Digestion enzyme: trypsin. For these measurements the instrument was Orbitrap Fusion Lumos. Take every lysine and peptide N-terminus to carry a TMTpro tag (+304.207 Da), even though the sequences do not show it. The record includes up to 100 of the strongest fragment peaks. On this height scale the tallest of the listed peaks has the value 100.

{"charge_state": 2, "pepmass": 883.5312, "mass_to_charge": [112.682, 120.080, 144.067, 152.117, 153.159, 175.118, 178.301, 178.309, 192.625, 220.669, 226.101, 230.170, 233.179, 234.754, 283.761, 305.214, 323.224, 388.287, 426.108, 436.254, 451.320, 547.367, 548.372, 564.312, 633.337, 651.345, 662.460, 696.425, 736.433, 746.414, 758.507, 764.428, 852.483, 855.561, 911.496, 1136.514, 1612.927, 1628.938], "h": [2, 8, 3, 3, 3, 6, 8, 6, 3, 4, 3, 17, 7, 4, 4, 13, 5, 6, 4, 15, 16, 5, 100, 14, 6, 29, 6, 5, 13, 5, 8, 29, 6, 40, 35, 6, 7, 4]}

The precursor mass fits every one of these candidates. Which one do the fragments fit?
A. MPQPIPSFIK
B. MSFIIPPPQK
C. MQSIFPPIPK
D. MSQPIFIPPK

Option C.

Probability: 99%
Explained peaks: 120.080 (Imm-F), 305.214 (tag ion), 436.254 (b1+), 451.320 (y1+), 548.372 (y2+), 564.312 (b2+), 633.337 (b3-H2O+), 651.345 (b3+), 736.433 (a4+), 746.414 (b4-H2O+), 758.507 (y4+), 764.428 (b4+), 855.561 (y5+), 911.496 (b5+)